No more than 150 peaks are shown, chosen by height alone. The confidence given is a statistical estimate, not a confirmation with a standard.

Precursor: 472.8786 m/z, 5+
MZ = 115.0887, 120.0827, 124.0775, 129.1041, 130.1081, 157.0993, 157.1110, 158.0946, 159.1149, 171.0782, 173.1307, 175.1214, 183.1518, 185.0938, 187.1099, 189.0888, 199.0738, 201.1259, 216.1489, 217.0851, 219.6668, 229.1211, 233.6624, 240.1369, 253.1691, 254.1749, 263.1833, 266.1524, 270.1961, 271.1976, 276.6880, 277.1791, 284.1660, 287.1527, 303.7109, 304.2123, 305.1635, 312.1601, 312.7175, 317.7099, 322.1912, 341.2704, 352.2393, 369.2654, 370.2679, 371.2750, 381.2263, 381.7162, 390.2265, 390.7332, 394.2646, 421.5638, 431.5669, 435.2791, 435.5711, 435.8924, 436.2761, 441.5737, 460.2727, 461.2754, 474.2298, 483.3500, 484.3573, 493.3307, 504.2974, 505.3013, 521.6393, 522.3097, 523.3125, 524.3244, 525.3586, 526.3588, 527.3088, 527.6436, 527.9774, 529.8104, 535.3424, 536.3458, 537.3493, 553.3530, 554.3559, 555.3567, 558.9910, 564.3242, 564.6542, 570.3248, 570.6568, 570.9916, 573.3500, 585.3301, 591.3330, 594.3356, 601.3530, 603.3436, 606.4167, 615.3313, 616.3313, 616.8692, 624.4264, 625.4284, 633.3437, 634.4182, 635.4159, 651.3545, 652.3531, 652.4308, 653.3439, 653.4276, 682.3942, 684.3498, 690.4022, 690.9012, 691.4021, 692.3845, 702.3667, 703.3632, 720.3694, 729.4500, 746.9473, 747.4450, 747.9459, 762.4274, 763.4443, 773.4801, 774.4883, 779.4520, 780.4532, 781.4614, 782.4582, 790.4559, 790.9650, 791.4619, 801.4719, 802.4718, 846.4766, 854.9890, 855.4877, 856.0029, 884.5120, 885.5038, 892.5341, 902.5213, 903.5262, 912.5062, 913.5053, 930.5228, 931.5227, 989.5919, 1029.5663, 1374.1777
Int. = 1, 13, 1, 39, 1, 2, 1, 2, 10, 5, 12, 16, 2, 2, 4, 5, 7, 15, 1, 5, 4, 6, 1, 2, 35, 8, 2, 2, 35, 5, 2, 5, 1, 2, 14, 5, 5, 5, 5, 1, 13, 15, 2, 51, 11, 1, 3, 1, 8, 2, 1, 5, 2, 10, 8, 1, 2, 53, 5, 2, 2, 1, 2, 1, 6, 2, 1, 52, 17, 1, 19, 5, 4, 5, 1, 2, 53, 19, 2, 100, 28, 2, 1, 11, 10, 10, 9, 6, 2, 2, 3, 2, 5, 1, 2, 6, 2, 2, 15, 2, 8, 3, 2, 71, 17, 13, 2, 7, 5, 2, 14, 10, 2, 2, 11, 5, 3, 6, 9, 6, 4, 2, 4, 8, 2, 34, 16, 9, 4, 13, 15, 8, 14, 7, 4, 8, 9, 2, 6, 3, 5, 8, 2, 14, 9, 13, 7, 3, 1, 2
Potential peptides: {"LRVPSVESLFRSPIKESLFR": "99%"}
Elemental formula: C108H178N30O29
Monoisotopic mass: 2359.3376 Da
Mass error: +8.0 ppm
Matched intensity: 68%
Protein: Golgin subfamily A member 4 (GOLGA4, Q13439)
Protein positions: 67-86
Protein's organism: Homo sapiens
Ions assigned: imm F (120.08); internal PS-CO (157.10); y1-H2O (157.11); y1-NH3 (158.09); internal SV-CO (159.11); internal SL-CO (173.13); y1 (175.12); internal PS (185.09); internal SV (187.11); internal ES-CO (189.09); internal ES-H2O (199.07); internal SL (201.13); internal ES (217.09); internal VE (229.12); b4++ (233.66); b2-NH3 (253.17); b2-NH3 M+1 (254.17); internal VPS-H2O (266.15); b2 (270.20); b2 M+1 (271.20); b5++ (277.18); internal VPS (284.17); y2-NH3 (305.16); b6-H2O++ (317.71); y2 (322.19); a3 (341.27); b3-NH3 (352.24); b3 (369.27); b3 M+1 (370.27); b3 M+2 (371.28); y6-H2O++ (381.23); y6-NH3++ (381.72); y6++ (390.23); y3 (435.28); y4-H2O (504.30); y4-H2O M+1 (505.30); y4 (522.31); y4 M+1 (523.31); a5 (525.36); a5 M+1 (526.36); y13+++ (527.31); y13+++ M+1 (527.64); y13+++ M+2 (527.98); y9-H2O++ (529.81); b5-H2O (535.34); b5-H2O M+1 (536.35); b5-H2O M+2 (537.35); b5 (553.35); b5 M+1 (554.36); b5 M+2 (555.36); y14+++ (570.32); y14+++ M+1 (570.66); y14+++ M+2 (570.99); y15+++ (603.34); y10++ (616.87); y5-H2O (633.34); b6-H2O (634.42); b6-H2O M+1 (635.42); y5 (651.35); y5 M+1 (652.35); y11++ (690.40); y11++ M+1 (690.90); y11++ M+2 (691.40); y12++ (746.95); y12++ M+1 (747.45); y12++ M+2 (747.95); y6-NH3 (762.43); y6 (779.45); y6 M+1 (780.45); y6 M+2 (781.46); y6 M+3 (782.46); y13++ (790.46); y14-NH3++ (846.48); y14++ (854.99); y14++ M+1 (855.49); y7 (892.53); y8 (989.59)

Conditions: Derived from Homo sapiens. The data were collected using HCD fragmentation.